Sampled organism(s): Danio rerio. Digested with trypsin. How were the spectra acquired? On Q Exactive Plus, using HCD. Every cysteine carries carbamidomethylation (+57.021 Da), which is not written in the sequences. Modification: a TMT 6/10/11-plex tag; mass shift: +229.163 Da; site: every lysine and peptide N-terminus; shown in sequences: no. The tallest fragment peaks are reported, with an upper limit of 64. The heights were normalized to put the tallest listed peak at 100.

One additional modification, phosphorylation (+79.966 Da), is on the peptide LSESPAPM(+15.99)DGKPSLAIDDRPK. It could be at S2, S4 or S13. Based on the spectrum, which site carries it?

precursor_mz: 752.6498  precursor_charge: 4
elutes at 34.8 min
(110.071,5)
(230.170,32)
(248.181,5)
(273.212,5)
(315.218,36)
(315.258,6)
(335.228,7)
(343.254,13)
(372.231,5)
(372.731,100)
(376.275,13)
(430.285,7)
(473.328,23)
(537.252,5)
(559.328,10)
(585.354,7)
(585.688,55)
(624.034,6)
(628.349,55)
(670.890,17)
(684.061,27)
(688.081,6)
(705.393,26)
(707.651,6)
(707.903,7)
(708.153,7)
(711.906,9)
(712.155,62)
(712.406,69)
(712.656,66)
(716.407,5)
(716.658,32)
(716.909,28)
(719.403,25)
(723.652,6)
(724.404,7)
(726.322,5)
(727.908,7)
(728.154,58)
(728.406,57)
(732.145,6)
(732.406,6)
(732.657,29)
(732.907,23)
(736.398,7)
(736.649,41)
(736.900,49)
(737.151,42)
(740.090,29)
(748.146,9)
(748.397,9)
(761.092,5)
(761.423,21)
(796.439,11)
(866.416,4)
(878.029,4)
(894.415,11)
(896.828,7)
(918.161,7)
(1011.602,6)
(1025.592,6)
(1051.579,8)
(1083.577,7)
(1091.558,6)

Take b2 at 430.285 and b3 at 559.328: this evidence fits S4 and not S2. The site that agrees with y12 3+ at 585.688, y15 3+ at 705.393 and y17 3+ at 761.423 is S4 and not S13. Modification site S4, peptide LSES(+79.97)PAPM(+15.99)DGKPSLAIDDRPK.

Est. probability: 99%
Fragment annotation: intact tag (230.170), y3 2+ (315.218), a1 (315.258), b1 (343.254), y4 2+ (372.731), y1 (376.275), b2 (430.285), y2 (473.328), b3 (559.328), y12 3+ (585.688), y13 3+ (624.034), b4-H3PO4 (628.349), y10 2+ (670.890), y15 3+ (705.393), b4 (726.322), prec-H3PO4 4+ (728.154), prec-H3PO4 4+ isotope (728.406), prec-CH4SO 4+ (736.649), prec-CH4SO 4+ isotope (736.900), prec-CH4SO 4+ 2nd isotope (737.151), prec-H2O 4+ (748.146), prec-NH3 4+ (748.397), y17 3+ (761.423), b6-H3PO4 (796.439), a6 (866.416), y12 2+ (878.029), b6 (894.415), y7-H2O (1025.592), b17-H3PO4 2+ (1083.577)